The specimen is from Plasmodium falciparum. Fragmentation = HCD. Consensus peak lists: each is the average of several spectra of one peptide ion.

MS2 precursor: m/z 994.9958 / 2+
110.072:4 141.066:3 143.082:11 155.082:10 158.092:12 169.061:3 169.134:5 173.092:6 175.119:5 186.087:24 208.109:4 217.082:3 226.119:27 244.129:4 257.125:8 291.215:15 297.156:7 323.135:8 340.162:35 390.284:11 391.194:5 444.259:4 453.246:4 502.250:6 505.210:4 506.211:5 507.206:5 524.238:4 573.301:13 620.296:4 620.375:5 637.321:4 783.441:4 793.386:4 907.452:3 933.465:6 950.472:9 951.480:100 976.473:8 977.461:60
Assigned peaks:
110.072 H immonium
291.215 y1
390.284 y2
444.259 b3
573.301 b4
620.375 y4
783.441 y5
793.386 b6
Match: [+144.1021]-ELGEYGFHEYTEVK[+144.1021]
Conf.: probable, 90%
PTMs: an iTRAQ 4-plex tag on the N-terminus and an iTRAQ 4-plex tag on K14 | Molecular formula: C86[13C]6H133N19[15N]2O28 | Matched intensity: 13% | Cleavages seen: 7 of 13 | Order not fixed by the main ion series: E1-G3, Y5-G6, F7-E9, T11-E12